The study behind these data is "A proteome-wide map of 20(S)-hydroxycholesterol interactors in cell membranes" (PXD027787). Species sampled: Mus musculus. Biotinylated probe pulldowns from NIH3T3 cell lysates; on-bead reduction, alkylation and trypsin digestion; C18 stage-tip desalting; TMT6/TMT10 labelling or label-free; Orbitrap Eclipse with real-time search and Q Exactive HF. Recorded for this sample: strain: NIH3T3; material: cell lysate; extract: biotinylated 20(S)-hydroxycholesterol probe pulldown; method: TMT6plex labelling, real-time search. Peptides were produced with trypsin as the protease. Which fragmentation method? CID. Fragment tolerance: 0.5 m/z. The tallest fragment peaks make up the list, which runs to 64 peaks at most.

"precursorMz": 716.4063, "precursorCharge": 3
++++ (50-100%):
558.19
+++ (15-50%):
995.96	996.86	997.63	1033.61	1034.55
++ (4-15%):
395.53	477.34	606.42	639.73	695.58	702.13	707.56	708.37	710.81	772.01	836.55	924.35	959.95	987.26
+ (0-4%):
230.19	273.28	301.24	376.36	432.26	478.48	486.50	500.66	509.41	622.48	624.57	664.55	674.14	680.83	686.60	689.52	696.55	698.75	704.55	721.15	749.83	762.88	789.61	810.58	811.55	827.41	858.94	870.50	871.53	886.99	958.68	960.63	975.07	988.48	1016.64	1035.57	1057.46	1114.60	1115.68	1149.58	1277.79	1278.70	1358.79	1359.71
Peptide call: (tmt)-AMK(tmt)PIDYYTETK(tmt), 0.99
Mods: a TMT 6/10/11-plex tag on the N-terminus, a TMT 6/10/11-plex tag on K3 and a TMT 6/10/11-plex tag on K12
Elemental formula: C90[13C]12H162N17[15N]3O27S
Monoisotopic mass: 2146.1953 Da
Explained intensity: 51%
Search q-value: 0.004
From protein: Sterol-4-alpha-carboxylate 3-dehydrogenase, decarboxylating (Nsdhl, Q9R1J0)
Location: 154-165
Taxon: Mus musculus
Observed mass: 2146.197 Da
Fragment matches:
- 558.19: b6++
- 1033.61: y6
- 707.56: y4
- 639.73: b7++
- 710.81: prec-H2O+++
- 708.37: y4 isotope
- 395.53: b3++
- 606.42: y3
- 477.34: y2
- 924.35: y11++
- 376.36: y1
- 870.50: y5
- 622.48: y8-H2O++
- 871.53: y5 isotope
- 478.48: y2 isotope
- 1277.79: b7
- 1358.79: y9
- 789.61: b3
- 1278.70: b7 isotope